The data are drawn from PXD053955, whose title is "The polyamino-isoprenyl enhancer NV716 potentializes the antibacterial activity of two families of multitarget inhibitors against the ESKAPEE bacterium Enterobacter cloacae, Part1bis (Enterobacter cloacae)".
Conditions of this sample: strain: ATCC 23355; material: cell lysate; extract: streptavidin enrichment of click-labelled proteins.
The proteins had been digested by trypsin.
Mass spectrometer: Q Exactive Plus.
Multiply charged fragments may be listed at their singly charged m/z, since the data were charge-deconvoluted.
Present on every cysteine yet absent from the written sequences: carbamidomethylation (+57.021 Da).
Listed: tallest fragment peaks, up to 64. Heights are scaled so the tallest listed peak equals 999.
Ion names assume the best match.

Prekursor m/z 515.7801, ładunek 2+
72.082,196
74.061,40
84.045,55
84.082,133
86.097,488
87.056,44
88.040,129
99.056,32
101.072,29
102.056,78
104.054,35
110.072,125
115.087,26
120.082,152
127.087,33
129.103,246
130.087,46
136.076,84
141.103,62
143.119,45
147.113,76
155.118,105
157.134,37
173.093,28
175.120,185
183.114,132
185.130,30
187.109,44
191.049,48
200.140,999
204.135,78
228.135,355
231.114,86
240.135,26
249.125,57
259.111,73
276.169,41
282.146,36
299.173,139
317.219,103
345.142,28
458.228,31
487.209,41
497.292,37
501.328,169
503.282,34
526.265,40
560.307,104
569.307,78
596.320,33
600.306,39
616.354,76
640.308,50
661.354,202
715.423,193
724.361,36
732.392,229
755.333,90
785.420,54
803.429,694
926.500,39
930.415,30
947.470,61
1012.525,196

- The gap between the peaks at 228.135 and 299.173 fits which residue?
  The step is 71.038; alanine (A) has residue mass 71.037 and matches it.

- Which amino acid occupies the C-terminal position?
  Lysine, written K.

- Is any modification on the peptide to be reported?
  No.

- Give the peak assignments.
  y1 +K = 147.113; y2 +G = 204.135; y3 +L = 317.219; y5 +GE = 503.282; y6 +G = 560.307; y7 +T = 661.354; y8 +A = 732.392; y9 +A = 803.429; b2 +NI = 228.135; b3 +A = 299.173; y1-H2O = 129.103; y1-NH3 = 130.087; y2-NH3 = 187.109; y9-H2O = 785.420; b3-NH3 = 282.146; a1 = 87.056; a2 = 200.140; int(IA-CO) = 157.134; int(AT) = 173.093; int(IA) = 185.130; int(TGGE) = 345.142; imm T = 74.061; imm E-H2O = 84.045; imm K-NH3 = 84.082; imm L/I = 86.097; imm E = 102.056

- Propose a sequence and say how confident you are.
  NIAATGGELGK
Match confidence: confident

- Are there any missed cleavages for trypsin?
  Zero missed sites.

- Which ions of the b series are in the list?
  b2 and b3.